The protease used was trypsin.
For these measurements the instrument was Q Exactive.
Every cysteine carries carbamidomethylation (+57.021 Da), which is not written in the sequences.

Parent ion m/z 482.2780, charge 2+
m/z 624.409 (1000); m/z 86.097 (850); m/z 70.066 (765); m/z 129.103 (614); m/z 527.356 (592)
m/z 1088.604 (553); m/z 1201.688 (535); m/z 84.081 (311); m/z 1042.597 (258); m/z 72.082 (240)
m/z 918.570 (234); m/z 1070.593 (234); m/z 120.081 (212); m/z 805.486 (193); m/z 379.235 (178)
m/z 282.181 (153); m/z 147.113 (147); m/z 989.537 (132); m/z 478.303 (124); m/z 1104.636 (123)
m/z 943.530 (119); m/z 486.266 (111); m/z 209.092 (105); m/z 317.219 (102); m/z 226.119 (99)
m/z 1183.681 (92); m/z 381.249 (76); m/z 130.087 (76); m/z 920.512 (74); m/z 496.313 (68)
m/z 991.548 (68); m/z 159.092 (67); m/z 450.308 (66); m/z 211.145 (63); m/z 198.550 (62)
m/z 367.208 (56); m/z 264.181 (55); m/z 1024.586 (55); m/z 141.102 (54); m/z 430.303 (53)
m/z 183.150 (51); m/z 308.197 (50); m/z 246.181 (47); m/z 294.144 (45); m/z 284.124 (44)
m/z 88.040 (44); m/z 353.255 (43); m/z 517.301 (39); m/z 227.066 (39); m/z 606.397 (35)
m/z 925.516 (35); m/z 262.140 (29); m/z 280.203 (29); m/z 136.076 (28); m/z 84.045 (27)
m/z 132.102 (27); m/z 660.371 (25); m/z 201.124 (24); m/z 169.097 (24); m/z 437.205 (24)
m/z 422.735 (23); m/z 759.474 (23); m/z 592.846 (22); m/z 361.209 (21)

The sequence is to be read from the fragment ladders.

The precursor appears at m/z 482.2780 with charge 2+; its neutral mass is 962.541 Da.

The y series goes from the C-terminus, and its starting value is water plus a proton (19.018):
y1 147.113: +128.095 = K
y2 246.181: +99.068 = V
y3 317.219: +71.038 = A
y4 430.303: +113.084 = L/I
y5 527.356: +97.053 = P
y6 624.409: +97.053 = P
Between the last y ion and the whole peptide (MH+): 339.14 = residues not identified by this step

The b series goes from the N-terminus, and its starting value is a proton (1.007):
b ion 227.066: +226.059 = residues not identified by this step
b ion 437.205: +210.139 = a mass that would fit L/I + P

From b 227.066, y 624.409 and the neutral mass: 113.08 = L/I

Putting the steps together: (226.059 Da)LPPLAVK. This is not a full sequence. Each L may be isoleucine.

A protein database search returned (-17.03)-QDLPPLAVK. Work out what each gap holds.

226.059 = (-17.03)-QD (calculated 226.059)
Whole peptide: calculated 962.544 Da, measured 962.541.

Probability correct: 0.99
Annotation:
- 70.066: imm P
- 72.082: imm V
- 84.045: a1
- 84.081: imm K-17
- 86.097: imm L/I
- 88.040: imm D
- 129.103: y1-18
- 130.087: y1-17
- 147.113: y1
- 183.150: internal LP-28
- 211.145: internal LP
- 227.066: b2
- 246.181: y2
- 264.181: y5^2
- 282.181: internal PLA
- 308.197: internal LPP
- 317.219: y3
- 379.235: internal PPLA
- 381.249: internal PLAV
- 430.303: y4
- 437.205: b4
- 478.303: internal PPLAV
- 527.356: y5
- 624.409: y6